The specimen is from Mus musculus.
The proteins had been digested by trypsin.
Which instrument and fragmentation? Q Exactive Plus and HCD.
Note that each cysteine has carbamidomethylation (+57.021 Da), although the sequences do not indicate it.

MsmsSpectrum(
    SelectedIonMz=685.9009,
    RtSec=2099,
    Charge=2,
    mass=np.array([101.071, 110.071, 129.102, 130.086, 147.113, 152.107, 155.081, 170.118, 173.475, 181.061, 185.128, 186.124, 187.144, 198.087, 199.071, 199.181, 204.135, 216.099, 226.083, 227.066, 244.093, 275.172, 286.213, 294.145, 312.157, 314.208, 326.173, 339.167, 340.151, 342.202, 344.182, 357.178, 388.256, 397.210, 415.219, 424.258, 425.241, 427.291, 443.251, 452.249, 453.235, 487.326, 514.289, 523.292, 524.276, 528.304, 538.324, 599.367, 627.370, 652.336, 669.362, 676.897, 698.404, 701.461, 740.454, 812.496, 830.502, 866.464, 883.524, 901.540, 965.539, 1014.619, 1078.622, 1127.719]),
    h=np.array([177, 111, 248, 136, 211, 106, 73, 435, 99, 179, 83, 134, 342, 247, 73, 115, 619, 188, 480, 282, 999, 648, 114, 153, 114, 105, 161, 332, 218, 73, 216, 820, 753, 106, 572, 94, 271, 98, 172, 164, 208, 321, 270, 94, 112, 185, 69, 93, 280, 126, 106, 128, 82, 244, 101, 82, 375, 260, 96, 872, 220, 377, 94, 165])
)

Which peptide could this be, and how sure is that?
* QDLLAEK[hydroxyisobutyryl]VLAGK - good, 90%

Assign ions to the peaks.
101.07	a1
129.10	y1-H2O
130.09	y1-NH3
147.11	y1
185.13	int LA
186.12	y2-H2O
204.14	y2
216.10	a2
226.08	b2-H2O
227.07	b2-NH3
244.09	b2
275.17	y3
286.21	int K[hydroxyisobutyryl]V-CO
314.21	int K[hydroxyisobutyryl]V
326.17	int EK[hydroxyisobutyryl]-H2O
339.17	b3-H2O
340.15	b3-NH3
342.20	int DLL
344.18	int EK[hydroxyisobutyryl]
357.18	b3
388.26	y4
397.21	int AEK[hydroxyisobutyryl]-H2O
415.22	int AEK[hydroxyisobutyryl]
425.24	int EK[hydroxyisobutyryl]V-H2O
427.29	int K[hydroxyisobutyryl]VL
443.25	int EK[hydroxyisobutyryl]V
452.25	b4-H2O
453.24	b4-NH3
487.33	y5
514.29	int AEK[hydroxyisobutyryl]V
523.29	b5-H2O
524.28	b5-NH3
528.30	int LAEK[hydroxyisobutyryl]
652.34	b6-H2O
676.90	prec-H2O++
701.46	y6
812.50	y7-H2O
830.50	y7
866.46	b7-H2O
883.52	y8-H2O
901.54	y8
965.54	b8-H2O
1014.62	y9
1078.62	b9-H2O

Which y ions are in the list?
y1, y2, y3, y4, y5, y6, y7, y8 and y9.

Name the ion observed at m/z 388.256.
mz=388.256; ion=y4; description=the last 4 residues (LAGK), charge 1+